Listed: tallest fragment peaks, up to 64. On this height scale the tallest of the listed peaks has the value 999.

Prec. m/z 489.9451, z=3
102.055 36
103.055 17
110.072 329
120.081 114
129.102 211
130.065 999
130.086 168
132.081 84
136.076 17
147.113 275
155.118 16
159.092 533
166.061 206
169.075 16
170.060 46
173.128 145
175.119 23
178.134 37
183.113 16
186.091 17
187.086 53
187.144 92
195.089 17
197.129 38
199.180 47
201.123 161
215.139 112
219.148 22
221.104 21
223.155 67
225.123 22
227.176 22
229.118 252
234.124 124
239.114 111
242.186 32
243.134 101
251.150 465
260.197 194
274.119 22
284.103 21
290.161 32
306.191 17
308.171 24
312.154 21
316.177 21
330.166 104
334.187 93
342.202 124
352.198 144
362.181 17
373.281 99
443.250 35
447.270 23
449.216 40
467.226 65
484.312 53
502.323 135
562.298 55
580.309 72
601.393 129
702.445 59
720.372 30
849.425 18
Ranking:
  IHTIDWTVELLK | confident, 99%
Modifications: none
Chemical formula: C69H110N16O19
Bonds covered: 9 of 11
Order not fixed by the main ion series: I1-H2, I4-D5
Explained peaks:
102.055 36 immonium E
103.055 17 unassigned
110.072 329 immonium H
120.081 114 unassigned
129.102 211 y1-H2O
130.065 999 unassigned
130.086 168 y1-NH3
132.081 84 unassigned
136.076 17 unassigned
147.113 275 y1
155.118 16 unassigned
159.092 533 immonium W
166.061 206 unassigned
169.075 16 unassigned
170.060 46 unassigned
173.128 145 int TV-CO
175.119 23 unassigned
178.134 37 unassigned
183.113 16 int TV-H2O
186.091 17 unassigned
187.086 53 unassigned
187.144 92 y3++
195.089 17 unassigned
197.129 38 int TI-H2O
199.180 47 int LL-CO
201.123 161 int TV
215.139 112 int TI
219.148 22 unassigned
221.104 21 int HT-H2O
223.155 67 a2
225.123 22 int EL-H2O
227.176 22 int LL
229.118 252 int ID
234.124 124 unassigned
239.114 111 int HT
242.186 32 y2-H2O
243.134 101 int EL
251.150 465 b2
260.197 194 y2
274.119 22 unassigned
284.103 21 unassigned
290.161 32 unassigned
306.191 17 unassigned
308.171 24 unassigned
312.154 21 int TID-H2O
316.177 21 unassigned
330.166 104 int TID
334.187 93 b3-H2O
342.202 124 int VEL
352.198 144 b3
362.181 17 unassigned
373.281 99 y3
443.250 35 int TVEL
447.270 23 b4-H2O
449.216 40 unassigned
467.226 65 int HTID
484.312 53 y4-H2O
502.323 135 y4
562.298 55 b5-H2O
580.309 72 b5
601.393 129 y5
702.445 59 y6
720.372 30 unassigned
849.425 18 b7-H2O

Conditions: Peptides were generated by digestion with trypsin. Fragmentation was done with HCD.